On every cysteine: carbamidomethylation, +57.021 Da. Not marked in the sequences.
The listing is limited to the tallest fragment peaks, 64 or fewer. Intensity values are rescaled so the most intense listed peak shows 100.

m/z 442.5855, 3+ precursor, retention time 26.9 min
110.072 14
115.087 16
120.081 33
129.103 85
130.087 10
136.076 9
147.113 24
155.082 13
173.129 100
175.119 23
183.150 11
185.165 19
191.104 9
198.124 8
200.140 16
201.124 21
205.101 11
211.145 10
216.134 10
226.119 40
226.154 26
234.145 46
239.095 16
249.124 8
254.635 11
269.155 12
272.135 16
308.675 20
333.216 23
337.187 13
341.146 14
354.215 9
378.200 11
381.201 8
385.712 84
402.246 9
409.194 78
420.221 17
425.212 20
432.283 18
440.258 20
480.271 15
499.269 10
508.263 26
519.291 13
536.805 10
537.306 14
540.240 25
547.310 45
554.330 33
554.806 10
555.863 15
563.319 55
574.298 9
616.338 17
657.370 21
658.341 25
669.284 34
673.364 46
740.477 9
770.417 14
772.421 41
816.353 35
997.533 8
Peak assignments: y1 at 147.113 | y2 at 234.145 | y3 at 333.216 | y4 at 432.283 | y5 at 547.310 | y7 at 772.421 | y9 at 997.533 | y9^2 at 499.269 | y10^2 at 563.319 | b2 at 201.124 | b5 at 554.330 | y1-H2O at 129.103 | y1-NH3 at 130.087 | y2-H2O at 216.134 | y6-NH3 at 658.341 | y7-NH3^2 at 378.200 | y10-NH3^2 at 554.806 | b5-NH3 at 537.306 | b5-NH3^2 at 269.155 | a2 at 173.129 | int(PQD) at 341.146 | int(KPQ) at 354.215
Rank 1: SLKPQPQDVVSK (0.99)
Modifications: none; Elemental formula: C58H100N16O19; Calculated mass: 1324.7351 Da; Mass error: -0.3 ppm; Cleavages seen: 8 of 11; From protein: CCAAT/enhancer-binding protein zeta (CEBPZ, Q03701); Protein positions: 193-204; Taxon: Homo sapiens; Neutral mass: 1324.735 Da; Order taken from the database: S1-L2, P4-Q5, P6-Q7

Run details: Origin (species): Homo sapiens. Fragmentation | HCD.